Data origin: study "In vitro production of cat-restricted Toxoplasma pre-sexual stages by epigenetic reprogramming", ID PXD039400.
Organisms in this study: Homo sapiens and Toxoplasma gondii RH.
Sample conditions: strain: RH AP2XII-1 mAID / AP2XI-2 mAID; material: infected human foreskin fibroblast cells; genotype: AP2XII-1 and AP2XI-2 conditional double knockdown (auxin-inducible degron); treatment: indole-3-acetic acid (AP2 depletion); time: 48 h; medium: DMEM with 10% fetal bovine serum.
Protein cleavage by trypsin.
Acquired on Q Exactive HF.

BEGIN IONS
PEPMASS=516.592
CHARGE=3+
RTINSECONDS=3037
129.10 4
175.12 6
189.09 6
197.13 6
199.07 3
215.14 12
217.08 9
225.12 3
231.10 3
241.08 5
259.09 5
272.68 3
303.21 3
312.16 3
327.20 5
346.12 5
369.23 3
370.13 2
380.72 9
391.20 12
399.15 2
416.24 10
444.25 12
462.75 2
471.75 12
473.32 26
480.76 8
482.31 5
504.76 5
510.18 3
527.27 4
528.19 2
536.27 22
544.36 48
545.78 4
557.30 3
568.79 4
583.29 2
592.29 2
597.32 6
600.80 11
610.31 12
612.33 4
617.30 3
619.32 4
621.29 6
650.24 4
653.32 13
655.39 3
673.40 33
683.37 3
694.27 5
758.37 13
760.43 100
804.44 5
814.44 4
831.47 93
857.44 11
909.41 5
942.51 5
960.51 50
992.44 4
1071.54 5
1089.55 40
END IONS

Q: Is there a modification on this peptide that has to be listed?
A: None to report.

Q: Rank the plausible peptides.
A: ELSEEEASEAGLKR 99%

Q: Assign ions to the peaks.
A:
- y_1+, 175.12
- int SE-CO, 189.09
- int SE-H2O, 199.07
- a_2+, 215.14
- int SE, 217.08
- b_2-H2O+, 225.12
- int EE-CO, 231.10
- int EE-H2O, 241.08
- int EE, 259.09
- y_5++, 272.68
- y_2+, 303.21
- b_3-H2O+, 312.16
- int SEE, 346.12
- y_7++, 380.72
- y_8++, 416.24
- y_9-H2O++, 471.75
- y_4+, 473.32
- y_9++, 480.76
- y_10-H2O++, 536.27
- y_5+, 544.36
- y_11-H2O++, 600.80
- y_12++, 653.32
- y_6-H2O+, 655.39
- y_6+, 673.40
- y_7+, 760.43
- y_8-NH3+, 814.44
- y_8+, 831.47
- y_9-H2O+, 942.51
- y_9+, 960.51
- y_10-H2O+, 1071.54
- y_10+, 1089.55

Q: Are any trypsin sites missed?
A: 1: after K13.

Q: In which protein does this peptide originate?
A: Heat shock protein 90, putative (BN1205_014980, A0A0F7UMP6, Toxoplasma gondii), residues 320 to 333.

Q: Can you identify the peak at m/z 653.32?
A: At m/z 653.32 the ion is y_12++, which denotes the last 12 residues (SEEEASEAGLKR), charge 2+.

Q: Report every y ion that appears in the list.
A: y1, y2, y4, y5, y6, y7, y8, y9, y10 and y12.